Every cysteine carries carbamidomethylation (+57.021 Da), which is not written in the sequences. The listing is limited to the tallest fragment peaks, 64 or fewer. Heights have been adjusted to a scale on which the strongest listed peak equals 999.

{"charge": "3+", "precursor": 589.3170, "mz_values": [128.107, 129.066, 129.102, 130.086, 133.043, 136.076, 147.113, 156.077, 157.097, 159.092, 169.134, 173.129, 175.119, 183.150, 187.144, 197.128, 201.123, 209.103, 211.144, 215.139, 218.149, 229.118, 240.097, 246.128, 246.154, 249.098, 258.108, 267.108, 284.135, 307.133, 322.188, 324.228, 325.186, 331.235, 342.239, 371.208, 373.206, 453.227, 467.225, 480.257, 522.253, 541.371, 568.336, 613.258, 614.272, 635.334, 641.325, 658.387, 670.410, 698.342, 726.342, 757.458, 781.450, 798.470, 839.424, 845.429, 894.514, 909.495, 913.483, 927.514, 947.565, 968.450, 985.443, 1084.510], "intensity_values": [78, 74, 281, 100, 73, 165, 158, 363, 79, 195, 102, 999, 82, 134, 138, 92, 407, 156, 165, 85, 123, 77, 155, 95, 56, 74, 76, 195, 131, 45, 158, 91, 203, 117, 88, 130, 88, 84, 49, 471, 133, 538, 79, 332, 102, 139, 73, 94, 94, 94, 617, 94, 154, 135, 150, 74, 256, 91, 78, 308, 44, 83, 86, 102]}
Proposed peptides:
#1 AHIMCLLEQEPLLAK (99%)
PTMs: only the fixed ones | Explained intensity: 42% | Bonds covered: 12 of 14 | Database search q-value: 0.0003 | Source protein: Uncharacterized protein (NEMVEDRAFT_v1g212637, A7SI56) | Position in protein: 63-77 | Measured neutral mass: 1764.929 Da | Stretches of unproven order: A1-H2, P11-L12
Fragment matches: 129.102 -> y1-H2O, 130.086 -> y1-NH3, 133.043 -> imm C(cam), 147.113 -> y1, 201.123 -> y2-NH3, 209.103 -> b2, 218.149 -> y2, 307.133 -> b5²⁺, 322.188 -> b3, 324.228 -> internal-PLL, 331.235 -> y3, 453.227 -> b4, 541.371 -> y5, 568.336 -> y10-H2O²⁺, 613.258 -> b5, 670.410 -> y6, 698.342 -> a6, 726.342 -> b6, 781.450 -> y7-NH3, 798.470 -> y7, 839.424 -> b7, 909.495 -> y8-H2O, 927.514 -> y8

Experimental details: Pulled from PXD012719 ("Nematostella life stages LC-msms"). Species: Nematostella vectensis. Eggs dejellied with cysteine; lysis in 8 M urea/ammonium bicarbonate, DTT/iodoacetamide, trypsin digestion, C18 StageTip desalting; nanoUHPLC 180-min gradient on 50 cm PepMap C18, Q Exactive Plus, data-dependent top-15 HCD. Protein cleavage by trypsin. Charge deconvolution was applied to those fragments whose charge was readable.